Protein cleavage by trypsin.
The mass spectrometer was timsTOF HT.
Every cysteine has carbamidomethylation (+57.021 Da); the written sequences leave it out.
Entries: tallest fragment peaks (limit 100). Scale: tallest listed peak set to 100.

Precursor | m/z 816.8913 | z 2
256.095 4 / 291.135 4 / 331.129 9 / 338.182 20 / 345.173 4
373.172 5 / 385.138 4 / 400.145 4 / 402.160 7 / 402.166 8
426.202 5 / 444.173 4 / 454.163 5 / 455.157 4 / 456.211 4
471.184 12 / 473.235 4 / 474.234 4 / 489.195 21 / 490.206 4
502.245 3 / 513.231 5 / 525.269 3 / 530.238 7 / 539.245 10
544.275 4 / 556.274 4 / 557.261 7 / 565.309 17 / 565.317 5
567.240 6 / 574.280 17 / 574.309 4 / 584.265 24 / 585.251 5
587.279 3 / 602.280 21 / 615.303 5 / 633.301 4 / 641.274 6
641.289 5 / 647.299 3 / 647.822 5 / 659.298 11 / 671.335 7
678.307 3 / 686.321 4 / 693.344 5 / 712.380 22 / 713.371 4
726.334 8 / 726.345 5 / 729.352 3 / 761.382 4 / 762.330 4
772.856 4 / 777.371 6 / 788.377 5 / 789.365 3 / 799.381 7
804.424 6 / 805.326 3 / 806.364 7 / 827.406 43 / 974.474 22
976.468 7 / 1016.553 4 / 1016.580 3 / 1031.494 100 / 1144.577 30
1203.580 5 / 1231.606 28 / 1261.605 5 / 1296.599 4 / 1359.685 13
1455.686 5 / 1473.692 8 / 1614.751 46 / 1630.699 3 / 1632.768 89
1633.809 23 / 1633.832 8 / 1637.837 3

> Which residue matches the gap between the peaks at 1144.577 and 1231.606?
With a residue mass of 87.032, serine (S) matches the gap of 87.029.

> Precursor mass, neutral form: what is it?
Using (m/z − 1.00728) × 2, the mass is 1631.768 Da.

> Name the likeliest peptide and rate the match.
ASDQSLGFDFNIYR
Match confidence: 0.99

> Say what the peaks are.
338.18 y2+; 565.31 y4+; 712.38 y5+; 827.41 y6+; 974.47 y7+; 1031.49 y8+; 1144.58 y9+; 1231.61 y10+; 1359.69 y11+; 402.16 b4+; 489.20 b5+; 602.28 b6+; 659.30 b7+; 806.36 b8+; 671.34 y11-H2O++; 729.35 y12-NH3++; 772.86 y13-NH3++; 256.10 b3-H2O+; 385.14 b4-NH3+; 471.18 b5-H2O+; 584.27 b6-H2O+; 585.25 b6-NH3+; 641.29 b7-H2O+; 574.28 a6+; 1632.77 precursor+

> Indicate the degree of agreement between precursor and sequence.
m/z (calc) = 816.8863; error = +6.2 ppm.

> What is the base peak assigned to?
m/z 1031.494 is labelled y8+, which refers to the last 8 residues (GFDFNIYR), charge 1+.

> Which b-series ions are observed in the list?
b4, b5, b6, b7 and b8.

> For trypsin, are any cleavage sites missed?
None.